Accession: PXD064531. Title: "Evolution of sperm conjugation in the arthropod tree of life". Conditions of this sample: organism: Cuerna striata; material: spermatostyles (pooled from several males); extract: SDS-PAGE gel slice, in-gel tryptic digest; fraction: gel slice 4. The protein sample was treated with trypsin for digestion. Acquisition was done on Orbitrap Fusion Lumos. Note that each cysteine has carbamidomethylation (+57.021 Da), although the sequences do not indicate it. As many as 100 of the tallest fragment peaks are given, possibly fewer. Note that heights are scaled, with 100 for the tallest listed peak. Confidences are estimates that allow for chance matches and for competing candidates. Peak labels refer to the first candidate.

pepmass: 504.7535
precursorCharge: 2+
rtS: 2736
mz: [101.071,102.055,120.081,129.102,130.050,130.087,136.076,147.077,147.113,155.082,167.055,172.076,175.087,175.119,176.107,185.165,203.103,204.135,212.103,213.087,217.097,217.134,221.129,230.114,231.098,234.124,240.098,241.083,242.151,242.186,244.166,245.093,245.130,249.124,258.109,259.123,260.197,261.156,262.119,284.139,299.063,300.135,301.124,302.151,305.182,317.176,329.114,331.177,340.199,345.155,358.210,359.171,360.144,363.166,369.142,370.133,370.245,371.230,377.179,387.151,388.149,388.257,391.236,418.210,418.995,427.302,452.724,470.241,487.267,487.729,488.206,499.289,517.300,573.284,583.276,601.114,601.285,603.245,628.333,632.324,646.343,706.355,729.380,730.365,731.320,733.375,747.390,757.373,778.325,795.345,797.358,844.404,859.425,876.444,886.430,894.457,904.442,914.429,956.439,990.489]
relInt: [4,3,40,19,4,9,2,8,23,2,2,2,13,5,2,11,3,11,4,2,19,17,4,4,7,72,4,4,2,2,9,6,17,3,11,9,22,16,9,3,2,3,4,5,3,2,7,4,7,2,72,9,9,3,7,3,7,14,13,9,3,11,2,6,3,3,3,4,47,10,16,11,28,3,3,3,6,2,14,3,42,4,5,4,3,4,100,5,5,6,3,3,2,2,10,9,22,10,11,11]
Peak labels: 101.07 Imm-Q | 102.06 Imm-E | 120.08 Imm-F | 129.10 y1-H2O | 130.09 y1-NH3 | 147.11 y1 | 203.10 internal-TE-CO | 213.09 internal-TE-H2O | 221.13 internal-FT-CO | 230.11 internal-EQ-CO | 231.10 internal-TE | 234.12 a2 | 240.10 internal-EQ-H2O | 242.15 internal-QL | 242.19 y2-H2O | 245.09 b2-NH3 | 249.12 internal-FT | 258.11 internal-EQ | 260.20 y2 | 262.12 b2 | 345.16 b3-H2O | 360.14 internal-TEE | 363.17 b3 | 369.14 internal-EEQ-H2O | 370.25 y3-H2O | 371.23 y3-NH3 | 387.15 internal-EEQ | 388.26 y3 | 499.29 y4-H2O | 517.30 y4 | 603.25 b5-H2O | 628.33 y5-H2O | 646.34 y5 | 729.38 y6-H2O | 730.37 y6-NH3 | 747.39 y6 | 876.44 y7-H2O | 894.46 y7
Likeliest peptide: NFTEEQLK
P(correct): 99%
Modifications: none
Precursor mass error: +0.1 ppm
Cleavages seen: 7 of 7